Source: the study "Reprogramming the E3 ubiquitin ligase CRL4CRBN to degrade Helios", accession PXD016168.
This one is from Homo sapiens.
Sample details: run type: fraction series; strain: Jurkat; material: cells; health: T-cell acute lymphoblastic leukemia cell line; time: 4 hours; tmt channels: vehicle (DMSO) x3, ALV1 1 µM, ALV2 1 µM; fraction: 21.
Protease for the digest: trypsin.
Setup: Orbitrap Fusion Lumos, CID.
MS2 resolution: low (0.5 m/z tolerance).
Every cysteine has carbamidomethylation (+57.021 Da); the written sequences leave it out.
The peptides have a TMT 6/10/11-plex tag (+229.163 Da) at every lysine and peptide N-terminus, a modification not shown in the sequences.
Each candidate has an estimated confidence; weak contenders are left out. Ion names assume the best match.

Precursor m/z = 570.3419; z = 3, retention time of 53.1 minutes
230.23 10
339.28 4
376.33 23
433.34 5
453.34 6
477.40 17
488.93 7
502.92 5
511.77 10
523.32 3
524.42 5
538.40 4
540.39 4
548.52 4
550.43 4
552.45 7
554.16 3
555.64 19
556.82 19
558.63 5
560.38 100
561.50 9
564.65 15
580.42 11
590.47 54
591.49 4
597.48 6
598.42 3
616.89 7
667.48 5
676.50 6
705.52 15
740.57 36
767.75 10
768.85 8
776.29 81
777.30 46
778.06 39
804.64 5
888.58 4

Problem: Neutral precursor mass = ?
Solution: It comes to 1708.004 Da, via (m/z − 1.00728) × 3.

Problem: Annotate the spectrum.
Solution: y1 +K 376.33; y2 +T 477.40; y3 +L 590.47; y4 +D 705.52; y5 +V 804.64; b3 +PNR 597.48; b6^2+ +PPN 453.34; b7^2+ +V 502.92; b8^2+ +D 560.38; b9^2+ +L 616.89; b10^2+ +T 667.48; b3-NH3 580.42; b4-H2O 676.50; b6-NH3 888.58; precursor-H2O^3+ 564.65; y3 isotope 591.49

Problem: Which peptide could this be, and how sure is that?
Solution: PNRPPNVDLTK
ID confidence: secure
Alternatives: -

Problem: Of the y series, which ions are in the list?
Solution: y1, y2, y3, y4 and y5.

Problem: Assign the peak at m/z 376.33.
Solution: The signal at m/z 376.33 corresponds to y1, namely the last residue (K), charge 1+.